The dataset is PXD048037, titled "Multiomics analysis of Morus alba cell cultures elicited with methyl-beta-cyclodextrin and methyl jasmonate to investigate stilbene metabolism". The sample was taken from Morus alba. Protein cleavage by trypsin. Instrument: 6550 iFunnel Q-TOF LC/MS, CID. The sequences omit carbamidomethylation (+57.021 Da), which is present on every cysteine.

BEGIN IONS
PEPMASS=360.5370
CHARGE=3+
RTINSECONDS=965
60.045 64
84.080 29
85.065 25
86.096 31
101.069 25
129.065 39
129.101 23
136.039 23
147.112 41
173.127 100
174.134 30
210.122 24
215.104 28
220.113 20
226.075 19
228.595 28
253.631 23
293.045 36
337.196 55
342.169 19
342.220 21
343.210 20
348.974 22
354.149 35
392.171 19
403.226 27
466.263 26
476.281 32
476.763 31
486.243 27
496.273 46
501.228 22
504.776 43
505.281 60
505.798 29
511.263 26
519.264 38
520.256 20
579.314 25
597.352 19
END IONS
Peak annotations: y(1) +K at 147.112 | y(8)^2+ at 476.281 | y(9)^2+ +G at 504.776 | b(2) +AG at 129.065 | y(1)-H2O at 129.101 | y(5)-NH3 at 579.314 | y(9)-NH3^2+ at 496.273 | a(2) at 101.069 | imm(K-NH3) at 84.080 | imm(L/I) at 86.096
Best hit: AGNQIQHLAK - 90%
Modified residues: none; Chemical formula: C46H78N16O14; Explained intensity: 26%; Backbone bonds with an ion: 3 of 9; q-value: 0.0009